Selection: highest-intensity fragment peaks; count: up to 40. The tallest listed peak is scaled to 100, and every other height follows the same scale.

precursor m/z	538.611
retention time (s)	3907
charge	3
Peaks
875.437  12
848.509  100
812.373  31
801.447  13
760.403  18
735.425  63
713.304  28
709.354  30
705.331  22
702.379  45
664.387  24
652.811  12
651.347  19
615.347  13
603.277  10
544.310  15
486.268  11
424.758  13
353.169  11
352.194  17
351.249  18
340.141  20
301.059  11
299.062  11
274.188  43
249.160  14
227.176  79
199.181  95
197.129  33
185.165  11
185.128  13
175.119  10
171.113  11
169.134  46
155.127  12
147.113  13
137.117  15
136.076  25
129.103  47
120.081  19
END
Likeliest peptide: PVLVDDKDVM(ox)PDVR
Certainty: 0.80
Next best: n/a
Fragment annotation:
| m/z | ion |
|---|---|
| 169.13 | a2 |
| 175.12 | y1 |
| 197.13 | b2 |
| 274.19 | y2 |
| 486.27 | y4 |
| 603.28 | y10^2 |
| 652.81 | y11^2 |
| 709.35 | y12^2 |

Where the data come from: In terms of species, the sample is from Drosophila melanogaster. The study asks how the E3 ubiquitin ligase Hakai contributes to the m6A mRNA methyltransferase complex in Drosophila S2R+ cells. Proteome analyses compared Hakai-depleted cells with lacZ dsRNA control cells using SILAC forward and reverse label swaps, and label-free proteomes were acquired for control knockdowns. The sample: strain: S2R+; material: cells; silac mix: Hakai knockdown (heavy) vs lacZ control knockdown (light), forward. Digestion was done with trypsin. Spectra were acquired by HCD fragmentation; the instrument was Q Exactive Plus.